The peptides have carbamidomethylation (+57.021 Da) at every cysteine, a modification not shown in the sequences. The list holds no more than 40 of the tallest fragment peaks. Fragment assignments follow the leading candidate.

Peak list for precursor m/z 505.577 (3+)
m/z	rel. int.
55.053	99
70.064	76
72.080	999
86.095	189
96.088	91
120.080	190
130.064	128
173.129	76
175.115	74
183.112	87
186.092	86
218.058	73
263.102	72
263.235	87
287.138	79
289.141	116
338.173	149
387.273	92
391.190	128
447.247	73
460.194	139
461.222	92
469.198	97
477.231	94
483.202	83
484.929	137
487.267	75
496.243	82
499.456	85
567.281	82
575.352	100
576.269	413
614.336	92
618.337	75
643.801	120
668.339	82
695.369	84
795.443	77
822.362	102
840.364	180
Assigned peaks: 72.080 = imm(V); 120.080 = imm(F); 175.115 = y1; 263.102 = b2; 287.138 = y2-NH3; 338.173 = y6^2+; 391.190 = y3; 477.231 = internal DVVY; 576.269 = y5; 822.362 = b7-H2O; 840.364 = b7
Proposed sequence: FDVVYDTVGQSER (90%)
Formula: C66H99N17O24; Precursor neutral mass: 1513.709 Da; Order taken from the database: F1-D2, V3-T7, G9-Q10, S11-E12

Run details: Origin (species): Morus alba. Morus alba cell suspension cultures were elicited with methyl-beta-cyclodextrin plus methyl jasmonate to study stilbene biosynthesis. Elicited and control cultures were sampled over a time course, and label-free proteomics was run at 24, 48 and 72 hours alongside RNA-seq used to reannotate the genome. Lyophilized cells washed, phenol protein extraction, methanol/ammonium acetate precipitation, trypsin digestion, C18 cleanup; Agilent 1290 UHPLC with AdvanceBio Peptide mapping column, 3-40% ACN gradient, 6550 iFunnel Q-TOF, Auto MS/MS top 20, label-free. The sample: material: suspension culture cells; extract: total protein, phenol extraction, tryptic digest. The proteins had been digested by trypsin. The instrument was 6550 iFunnel Q-TOF LC/MS, and the fragmentation method was CID.